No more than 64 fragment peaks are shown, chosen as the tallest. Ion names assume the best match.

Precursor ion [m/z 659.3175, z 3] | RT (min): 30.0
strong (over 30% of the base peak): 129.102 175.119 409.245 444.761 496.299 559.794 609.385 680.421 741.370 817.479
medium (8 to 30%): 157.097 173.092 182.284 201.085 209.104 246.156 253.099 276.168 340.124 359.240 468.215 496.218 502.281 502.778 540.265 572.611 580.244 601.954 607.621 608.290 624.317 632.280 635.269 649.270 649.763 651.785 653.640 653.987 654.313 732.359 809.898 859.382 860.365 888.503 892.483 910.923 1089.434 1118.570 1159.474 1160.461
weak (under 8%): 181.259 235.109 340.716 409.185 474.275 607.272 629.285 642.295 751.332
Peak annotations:
m/z 175.119: y(1) +R
m/z 246.156: y(2) +A
m/z 359.240: y(3) +L
m/z 496.299: y(4) +H
m/z 609.385: y(5) +L
m/z 680.421: y(6) +A
m/z 340.716: y(6)²⁺
m/z 817.479: y(7) +H
m/z 409.245: y(7)²⁺
m/z 888.503: y(8) +A
m/z 444.761: y(8)²⁺
m/z 502.281: y(9)²⁺ +D
m/z 157.097: b(2) +GV
m/z 496.218: b(5) +SDH
m/z 1159.474: b(11)
m/z 580.244: b(11)²⁺
m/z 732.359: y(13)-NH3²⁺
m/z 129.102: a(2)
m/z 653.640: parent-NH3³⁺
m/z 173.092: internal-AE-CO
m/z 201.085: internal-AE
m/z 209.104: internal-AH
m/z 235.109: internal-YA
m/z 340.124: internal-SDH
m/z 502.778: y(9)²⁺ M+1
Interpretation: GVSDHYAENDAHALHLAR (prob. 0.99)
Modified residues: none
Molecular formula: C84H126N28O28
Bonds covered: 11 of 17
Species: Legionella pneumophila

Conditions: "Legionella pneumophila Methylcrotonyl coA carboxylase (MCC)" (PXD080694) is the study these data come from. Species in the dataset: Legionella pneumophila subsp. pneumophila and Legionella pneumophila subsp. pneumophila str. Philadelphia 1. Conditions of this sample: strain: Philadelphia 1 (ATCC 33152); extract: StrepXT affinity purification, SDS-PAGE gel band. Digestion: trypsin. Measured on Orbitrap Exploris 240.